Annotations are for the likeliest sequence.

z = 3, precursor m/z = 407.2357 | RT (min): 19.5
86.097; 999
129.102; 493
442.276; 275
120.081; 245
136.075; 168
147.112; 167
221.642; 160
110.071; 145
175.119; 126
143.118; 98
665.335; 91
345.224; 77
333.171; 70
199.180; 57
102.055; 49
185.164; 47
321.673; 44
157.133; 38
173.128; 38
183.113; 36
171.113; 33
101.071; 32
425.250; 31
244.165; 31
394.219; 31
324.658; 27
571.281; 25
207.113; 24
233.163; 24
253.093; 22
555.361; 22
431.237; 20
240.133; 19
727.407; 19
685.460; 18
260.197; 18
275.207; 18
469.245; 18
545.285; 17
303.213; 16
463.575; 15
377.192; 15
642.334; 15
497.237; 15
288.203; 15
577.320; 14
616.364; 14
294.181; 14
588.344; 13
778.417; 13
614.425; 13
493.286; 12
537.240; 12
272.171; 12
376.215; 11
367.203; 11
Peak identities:
y_2 +VR[Methyl]: 288.203
y_3 +G: 345.224
y_4 +P: 442.276
y_4(2+): 221.642
y_5 +I: 555.361
y_7 +GD: 727.407
b_4: 394.219
b_5 +V: 493.286
b_7 +GD: 665.335
b_7(2+): 333.171
b_8 +I: 778.417
y_4-NH3: 425.250
b_4-NH3: 377.192
b_7-NH3(2+): 324.658
int AV-CO: 143.118
int AV: 171.113
L/I immonium: 86.097
H immonium: 110.071
Rank 1: KGHAVGDIPGVR[Methyl] (0.35)
Neutral mass: 1218.685 Da

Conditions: This one is from Bos taurus. Sample conditions: material: rumen fluid; extract: SDS lysate, in-gel tryptic digest. Cleaved with trypsin. Analysis was carried out on Q Exactive HF.